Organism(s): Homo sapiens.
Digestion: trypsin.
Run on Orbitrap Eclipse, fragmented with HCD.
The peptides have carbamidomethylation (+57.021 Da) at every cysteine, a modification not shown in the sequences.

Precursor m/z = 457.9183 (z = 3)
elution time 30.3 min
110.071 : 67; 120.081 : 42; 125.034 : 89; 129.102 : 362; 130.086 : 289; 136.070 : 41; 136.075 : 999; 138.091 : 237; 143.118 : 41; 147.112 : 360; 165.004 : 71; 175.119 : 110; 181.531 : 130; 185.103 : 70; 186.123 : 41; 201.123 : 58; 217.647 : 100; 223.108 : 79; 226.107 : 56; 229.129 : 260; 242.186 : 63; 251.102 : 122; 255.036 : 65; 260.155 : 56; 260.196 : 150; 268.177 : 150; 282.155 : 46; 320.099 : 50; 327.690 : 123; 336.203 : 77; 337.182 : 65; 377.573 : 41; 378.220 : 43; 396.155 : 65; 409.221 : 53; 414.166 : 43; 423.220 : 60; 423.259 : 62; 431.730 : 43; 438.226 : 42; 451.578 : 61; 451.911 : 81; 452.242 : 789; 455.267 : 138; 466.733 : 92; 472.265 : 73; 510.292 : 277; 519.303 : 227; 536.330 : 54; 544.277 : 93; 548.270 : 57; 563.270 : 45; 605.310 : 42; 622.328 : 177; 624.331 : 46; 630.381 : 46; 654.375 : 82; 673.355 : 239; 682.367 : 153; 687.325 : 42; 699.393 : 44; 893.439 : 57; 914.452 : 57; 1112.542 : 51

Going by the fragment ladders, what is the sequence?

Precursor at m/z 457.9183 and 3+, hence neutral mass 1370.733 Da.

y ladder from the C-terminus, baseline water + proton = 19.018:
y1 147.112: +128.094 = K
y2 260.196: +113.084 = L/I
y3 423.259: +163.063 = Y
y4 510.292: +87.033 = S
y5 673.355: +163.063 = Y
y7 893.439: +220.084 = maybe G + Y; order not shown
Last y ion to MH+: 478.30 = a gap, left open

b ions, from the N-terminus, starting at a proton (1.007):
b? 536.330: +535.323 = a gap, left open
b? 699.393: +163.063 = Y
b? 1112.542: +413.149 = a gap, left open
MH+ minus water minus the last b ion: 241.19 = maybe K + L/I; order not shown

From b 536.330, y 893.439 and the neutral mass: 57.02 = G

Together the steps give <478.30>GYYSYLK, with each open stretch written as its mass. Any L could be I.

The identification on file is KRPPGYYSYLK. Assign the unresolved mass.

478.30: KRPP, 478.302 by calculation
Calculated mass 1370.735 Da; observed 1370.733 Da.

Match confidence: very strong, 99%
Peak labels:
m/z 147.112: y1
m/z 260.196: y2
m/z 423.259: y3
m/z 510.292: y4
m/z 673.355: y5
m/z 337.182: y5++
m/z 893.439: y7
m/z 544.277: y9++
m/z 622.328: y10++
m/z 536.330: b5
m/z 699.393: b6
m/z 431.730: b7++
m/z 1112.542: b9
m/z 129.102: y1-H2O
m/z 130.086: y1-NH3
m/z 242.186: y2-H2O
m/z 268.177: b2-NH3
m/z 519.303: b5-NH3
m/z 260.155: b5-NH3++
m/z 682.367: b6-NH3
m/z 423.220: b7-NH3++
m/z 466.733: b8-NH3++
m/z 548.270: b9-NH3++
m/z 451.911: parent-H2O+++
m/z 452.242: parent-NH3+++
m/z 223.108: YS-CO internal
m/z 251.102: YS internal
m/z 396.155: YYS-H2O internal
m/z 414.166: YYS internal
m/z 136.075: imm(Y)